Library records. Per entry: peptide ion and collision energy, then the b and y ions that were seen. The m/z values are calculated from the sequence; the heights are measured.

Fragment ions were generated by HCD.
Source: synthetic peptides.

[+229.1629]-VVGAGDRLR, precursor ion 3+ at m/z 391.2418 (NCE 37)
(175.12; 0.72) y1+
(222.66; 0.47) y3++
(288.20; 0.29) y2+
(308.68; 0.03) y5++
(329.24; 1.00) b1+
(344.20; 0.04) y6++
(372.71; 0.16) y7++
(422.24; 0.37) y8++
(428.31; 0.33) b2+
(442.76; 0.09) b7++
(444.30; 0.15) y3+
(485.33; 0.92) b3+
(499.30; 0.05) b8++
(556.37; 0.09) b4+
(613.39; 0.09) b5+
(687.39; 0.15) y6+
(744.41; 0.12) y7+
(843.48; 0.10) y8+

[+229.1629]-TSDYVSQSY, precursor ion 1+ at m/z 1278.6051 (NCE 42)
(182.08; 0.01) y1+
(331.22; 0.09) b1+
(418.25; 0.06) b2+
(533.28; 1.00) b3+
(696.34; 0.14) b4+
(795.41; 0.04) b5+
(882.44; 0.01) b6+

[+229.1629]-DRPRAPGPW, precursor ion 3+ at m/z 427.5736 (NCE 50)
(205.10; 0.35) y1+
(251.15; 0.71) b2++
(299.68; 0.21) b3++
(302.15; 0.85) y2+
(345.20; 1.00) b1+
(359.17; 0.12) y3+
(377.73; 0.37) b4++
(456.22; 0.04) y4+
(461.77; 0.40) b6++
(490.29; 0.06) b7++
(501.30; 0.08) b2+
(598.35; 0.17) b3+
(754.45; 0.02) b4+

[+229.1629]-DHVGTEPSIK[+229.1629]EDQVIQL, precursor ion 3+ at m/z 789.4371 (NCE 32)
(132.10; 0.06) y1+
(241.63; 0.04) b2++
(260.16; 0.37) y2+
(291.17; 0.06) b3++
(319.68; 0.10) b4++
(345.20; 0.20) b1+
(370.20; 0.15) b5++
(373.24; 0.11) y3+
(434.72; 0.81) b6++
(482.26; 0.40) b2+
(483.25; 0.16) b7++
(526.76; 0.14) b8++
(581.32; 0.31) b3+
(583.31; 0.05) b9++
(638.35; 0.12) b4+
(739.39; 0.13) b5+
(761.94; 0.29) b10++
(826.46; 0.15) b11++
(868.44; 0.55) b6+
(883.97; 0.66) b12++
(948.00; 1.00) b13++
(997.53; 0.90) b14++
(1052.52; 0.02) b8+
(1054.08; 0.42) b15++
(1118.10; 0.02) b16++
(1165.61; 0.02) b9+
(1201.70; 0.03) y8+
(1498.87; 0.02) y11+

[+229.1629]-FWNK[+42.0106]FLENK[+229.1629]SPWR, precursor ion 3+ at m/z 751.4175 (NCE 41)
(175.12; 0.60) y1+
(377.24; 1.00) b1+
(424.24; 0.36) b4++
(451.77; 0.06) y5++
(458.25; 0.34) y3+
(508.80; 0.20) y6++
(545.28; 0.24) y4+
(563.32; 0.24) b2+
(677.36; 0.34) b3+
(703.39; 0.07) y9++
(845.47; 0.09) y11++
(847.47; 0.39) b4+
(898.00; 0.09) b10++
(902.54; 0.09) y5+
(938.51; 0.07) y12++
(994.53; 0.21) b5+
(1016.58; 0.15) y6+
(1039.57; 0.06) b12++
(1107.62; 0.08) b6+
(1145.63; 0.20) y7+
(1258.71; 0.13) y8+
(1405.78; 0.12) y9+

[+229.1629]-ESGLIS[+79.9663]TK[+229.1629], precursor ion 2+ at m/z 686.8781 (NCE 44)
(359.21; 0.87) b1+
(376.28; 0.72) y1+
(446.24; 0.45) b2+
(477.32; 0.29) y2+
(503.27; 1.00) b3+
(616.35; 0.92) b4+
(729.43; 0.27) b5+